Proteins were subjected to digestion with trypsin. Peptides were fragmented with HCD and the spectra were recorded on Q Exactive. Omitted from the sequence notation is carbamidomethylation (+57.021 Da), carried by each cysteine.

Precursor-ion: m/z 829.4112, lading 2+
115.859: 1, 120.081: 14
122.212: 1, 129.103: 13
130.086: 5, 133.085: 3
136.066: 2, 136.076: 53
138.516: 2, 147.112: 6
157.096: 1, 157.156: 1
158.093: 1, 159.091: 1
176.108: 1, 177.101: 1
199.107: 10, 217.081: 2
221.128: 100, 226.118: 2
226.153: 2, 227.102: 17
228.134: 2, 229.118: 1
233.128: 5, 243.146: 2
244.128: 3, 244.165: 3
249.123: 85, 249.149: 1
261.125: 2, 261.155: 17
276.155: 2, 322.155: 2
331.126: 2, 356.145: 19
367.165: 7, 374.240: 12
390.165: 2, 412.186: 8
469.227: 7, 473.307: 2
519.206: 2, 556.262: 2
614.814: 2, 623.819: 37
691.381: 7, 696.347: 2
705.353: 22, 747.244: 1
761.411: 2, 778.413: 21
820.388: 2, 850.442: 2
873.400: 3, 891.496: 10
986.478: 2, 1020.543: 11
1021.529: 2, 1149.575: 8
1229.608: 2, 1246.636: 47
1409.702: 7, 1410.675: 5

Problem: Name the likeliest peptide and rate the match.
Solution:
* TFYPEEISSMVLNK | 0.99

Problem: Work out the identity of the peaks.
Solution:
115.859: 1 none, 120.081: 14 immonium F
122.212: 1 none, 129.103: 13 y1-H2O
130.086: 5 y1-NH3, 133.085: 3 none
136.066: 2 none, 136.076: 53 immonium Y
138.516: 2 none, 147.112: 6 y1
157.096: 1 none, 157.156: 1 none
158.093: 1 none, 159.091: 1 none
176.108: 1 none, 177.101: 1 none
199.107: 10 int. PE-CO, 217.081: 2 none
221.128: 100 a2, 226.118: 2 none
226.153: 2 none, 227.102: 17 int. PE
228.134: 2 int. LN, 229.118: 1 none
233.128: 5 int. YP-CO, 243.146: 2 y2-H2O
244.128: 3 y2-NH3, 244.165: 3 none
249.123: 85 b2, 249.149: 1 none
261.125: 2 int. YP, 261.155: 17 y2
276.155: 2 none, 322.155: 2 none
331.126: 2 none, 356.145: 19 int. PEE
367.165: 7 none, 374.240: 12 y3
390.165: 2 int. YPE, 412.186: 8 b3
469.227: 7 int. PEEI, 473.307: 2 y4
519.206: 2 int. YPEE, 556.262: 2 int. PEEIS
614.814: 2 y11-H2O 2+, 623.819: 37 y11 2+
691.381: 7 y6, 696.347: 2 y12-H2O 2+
705.353: 22 y12 2+, 747.244: 1 none
761.411: 2 none, 778.413: 21 y7
820.388: 2 none, 850.442: 2 none
873.400: 3 none, 891.496: 10 y8
986.478: 2 none, 1020.543: 11 y9
1021.529: 2 none, 1149.575: 8 y10
1229.608: 2 y11-NH3, 1246.636: 47 y11
1409.702: 7 y12, 1410.675: 5 none

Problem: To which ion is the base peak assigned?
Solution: m/z 221.128 is due to a2, that is, the first 2 residues (TF), charge 1+, minus CO.

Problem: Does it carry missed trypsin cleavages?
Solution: No, none.